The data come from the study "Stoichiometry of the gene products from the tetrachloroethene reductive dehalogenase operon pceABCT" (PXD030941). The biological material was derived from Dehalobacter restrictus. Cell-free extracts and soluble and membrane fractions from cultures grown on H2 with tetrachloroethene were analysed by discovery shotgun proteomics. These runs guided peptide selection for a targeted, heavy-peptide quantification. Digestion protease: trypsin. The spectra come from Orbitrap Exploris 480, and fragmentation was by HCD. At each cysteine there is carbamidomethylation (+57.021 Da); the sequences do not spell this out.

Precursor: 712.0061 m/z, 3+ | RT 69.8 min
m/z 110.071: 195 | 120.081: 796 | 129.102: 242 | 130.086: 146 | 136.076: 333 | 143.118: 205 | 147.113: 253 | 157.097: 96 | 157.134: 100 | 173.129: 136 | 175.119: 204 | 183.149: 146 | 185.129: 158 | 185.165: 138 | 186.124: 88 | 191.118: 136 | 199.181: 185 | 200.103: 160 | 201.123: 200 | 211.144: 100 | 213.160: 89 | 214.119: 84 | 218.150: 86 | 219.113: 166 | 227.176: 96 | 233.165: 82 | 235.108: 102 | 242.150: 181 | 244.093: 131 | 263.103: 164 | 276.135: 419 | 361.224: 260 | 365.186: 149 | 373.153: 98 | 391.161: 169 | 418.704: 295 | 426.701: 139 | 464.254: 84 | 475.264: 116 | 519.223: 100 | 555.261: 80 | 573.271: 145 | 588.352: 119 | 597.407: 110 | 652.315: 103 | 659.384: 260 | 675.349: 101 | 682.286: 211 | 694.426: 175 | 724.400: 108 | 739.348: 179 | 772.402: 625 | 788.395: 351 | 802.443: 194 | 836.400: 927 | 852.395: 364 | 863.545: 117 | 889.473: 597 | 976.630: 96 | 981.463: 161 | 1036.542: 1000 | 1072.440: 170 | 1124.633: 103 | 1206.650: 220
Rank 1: AQTM[Oxidation]AYFDQLIPSGMVM[Oxidation]AK
Match probability: 99%
Mods: oxidation on M4 and oxidation on M17 | Calculated mass: 2132.9945 Da | Precursor error: +0.9 ppm | Cleavages seen: 11 of 18 | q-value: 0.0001 | Source protein: 2-hydroxyacyl-CoA dehydratase (GQ588_12615, A0A857DJ96) | Position in protein: 3-21 | Observed mass: 2132.996 Da | Order taken from the database: A1-Q2, T3-A5, F7-Q9, G14-M15
Peak annotations:
mz,ion
120.08,imm F
129.10,y1-H2O
130.09,y1-NH3
136.08,imm Y
147.11,y1
200.10,b2
201.12,y2-NH3
218.15,y2
365.19,y3
373.15,internal PSGM
391.16,internal FDQ
418.70,y8^2
464.25,y4
519.22,b5
652.32,y6
675.35,y7-CH4SO
682.29,b6
739.35,y7
772.40,y8-CH4SO
836.40,y8
1072.44,b9